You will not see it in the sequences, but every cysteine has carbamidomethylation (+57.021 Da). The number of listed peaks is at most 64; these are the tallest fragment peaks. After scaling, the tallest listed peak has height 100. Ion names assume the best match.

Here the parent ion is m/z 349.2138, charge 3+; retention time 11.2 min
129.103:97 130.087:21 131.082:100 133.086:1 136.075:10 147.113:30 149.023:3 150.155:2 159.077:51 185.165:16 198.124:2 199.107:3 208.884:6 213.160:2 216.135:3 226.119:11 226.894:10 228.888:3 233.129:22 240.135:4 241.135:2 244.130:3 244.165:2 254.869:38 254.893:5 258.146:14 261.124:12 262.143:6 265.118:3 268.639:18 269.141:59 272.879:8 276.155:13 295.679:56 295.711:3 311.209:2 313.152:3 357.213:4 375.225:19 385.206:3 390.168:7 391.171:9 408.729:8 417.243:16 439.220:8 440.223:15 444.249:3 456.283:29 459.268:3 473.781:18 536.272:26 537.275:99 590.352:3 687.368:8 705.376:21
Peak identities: 129.103 y1-18, 130.087 y1-17, 147.113 y1, 185.165 a2, 213.160 b2, 244.130 y2-18, 262.143 y2, 295.679 y5^2, 357.213 y3-18, 375.225 y3, 408.729 y7-17^2, 417.243 y7^2, 444.249 int. LKDS, 456.283 b4, 473.781 y8^2, 590.352 y5, 687.368 y6-18, 705.376 y6
Call: VLKDSKLDK [confident, 99%]
Modified residues: none
Molecular formula: C46H84N12O15
Calculated mass: 1044.6179 Da
Neutral mass: 1044.620 Da
Order taken from the database: S5-K6

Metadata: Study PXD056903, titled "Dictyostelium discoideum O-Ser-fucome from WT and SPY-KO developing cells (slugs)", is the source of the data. Sample source (organism): Dictyostelium discoideum. Protein cleavage by trypsin. Spectra were acquired by HCD fragmentation; the instrument was Q Exactive Plus.